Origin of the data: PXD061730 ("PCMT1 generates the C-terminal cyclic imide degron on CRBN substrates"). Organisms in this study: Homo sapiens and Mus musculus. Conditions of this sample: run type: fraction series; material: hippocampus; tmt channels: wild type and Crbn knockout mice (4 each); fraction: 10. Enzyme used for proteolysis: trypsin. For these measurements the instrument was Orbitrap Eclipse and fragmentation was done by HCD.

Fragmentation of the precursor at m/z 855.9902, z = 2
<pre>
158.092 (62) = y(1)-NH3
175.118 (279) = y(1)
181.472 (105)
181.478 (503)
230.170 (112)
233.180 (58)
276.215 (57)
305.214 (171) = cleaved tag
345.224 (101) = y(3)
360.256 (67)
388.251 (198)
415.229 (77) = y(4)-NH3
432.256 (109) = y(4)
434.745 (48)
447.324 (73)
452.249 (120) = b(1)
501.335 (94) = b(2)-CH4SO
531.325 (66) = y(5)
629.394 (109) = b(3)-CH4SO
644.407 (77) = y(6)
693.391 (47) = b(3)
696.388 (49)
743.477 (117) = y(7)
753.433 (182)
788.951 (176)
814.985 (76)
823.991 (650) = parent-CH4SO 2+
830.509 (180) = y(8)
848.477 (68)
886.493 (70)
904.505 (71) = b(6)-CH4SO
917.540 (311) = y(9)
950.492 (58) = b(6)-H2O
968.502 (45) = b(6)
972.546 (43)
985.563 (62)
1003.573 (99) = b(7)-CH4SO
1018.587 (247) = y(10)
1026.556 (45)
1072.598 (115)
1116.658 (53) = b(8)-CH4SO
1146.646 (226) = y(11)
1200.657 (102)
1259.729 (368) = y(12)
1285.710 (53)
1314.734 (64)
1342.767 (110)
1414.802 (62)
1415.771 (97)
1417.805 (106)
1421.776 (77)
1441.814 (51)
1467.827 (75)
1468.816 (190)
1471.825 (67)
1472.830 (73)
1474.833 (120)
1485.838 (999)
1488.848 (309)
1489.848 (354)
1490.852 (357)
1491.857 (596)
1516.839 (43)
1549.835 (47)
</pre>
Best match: (+304.21)-M(+15.99)LQTSSVLVSGLR (0.99)
Calculated mass: 1709.9670 Da
Mass error: -0.7 ppm
Explained intensity: 38%
Backbone bonds with an ion: 11 of 12
Protein: Ubiquitin-like modifier-activating enzyme 1 (Uba1, Q02053)
Location: 69-81
Organism: Mus musculus
Order not shown by the fragments: G11-L12